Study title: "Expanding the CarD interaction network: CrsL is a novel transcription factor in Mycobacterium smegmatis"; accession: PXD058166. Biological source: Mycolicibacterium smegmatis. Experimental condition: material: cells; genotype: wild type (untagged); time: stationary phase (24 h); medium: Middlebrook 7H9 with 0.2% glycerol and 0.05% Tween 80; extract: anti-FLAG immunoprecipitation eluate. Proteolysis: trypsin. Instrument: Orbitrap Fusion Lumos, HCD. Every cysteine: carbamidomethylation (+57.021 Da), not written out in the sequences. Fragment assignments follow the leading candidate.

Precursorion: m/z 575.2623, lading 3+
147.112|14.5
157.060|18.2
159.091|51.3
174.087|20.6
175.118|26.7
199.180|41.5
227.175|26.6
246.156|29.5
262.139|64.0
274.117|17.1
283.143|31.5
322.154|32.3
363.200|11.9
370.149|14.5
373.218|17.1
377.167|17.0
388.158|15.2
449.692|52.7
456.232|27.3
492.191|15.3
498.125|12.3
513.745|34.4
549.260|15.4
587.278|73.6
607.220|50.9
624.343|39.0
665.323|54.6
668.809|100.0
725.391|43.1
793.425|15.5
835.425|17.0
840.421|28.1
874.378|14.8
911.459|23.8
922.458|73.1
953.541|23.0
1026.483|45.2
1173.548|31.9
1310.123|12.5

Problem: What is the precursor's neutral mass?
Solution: Result 1722.765 Da; calc: (m/z − 1.00728) × 3.

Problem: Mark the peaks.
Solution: 668.809 y11++ | 587.278 y10++ | 159.091 imm. W | 1026.483 y9+ | 725.391 y6+ | 624.343 y5+ | 513.745 y9++ | 1173.548 y10+ | 840.421 y7+ | 456.232 y8++ | 175.118 y1+ | 911.459 y8+ | 174.087 a2+ | 274.117 internal SW | 388.158 b3+ | 370.149 b3-H2O+ | 363.200 y6++

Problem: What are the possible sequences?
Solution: NSWYFDADTGTYKR (99%)
Likely also present: LLSGIYEPTR (2+, m/z 574.82): 227.175 b2+ | 373.218 y3+ | 665.323 y5+ | 835.425 y7+ | 922.458 y8+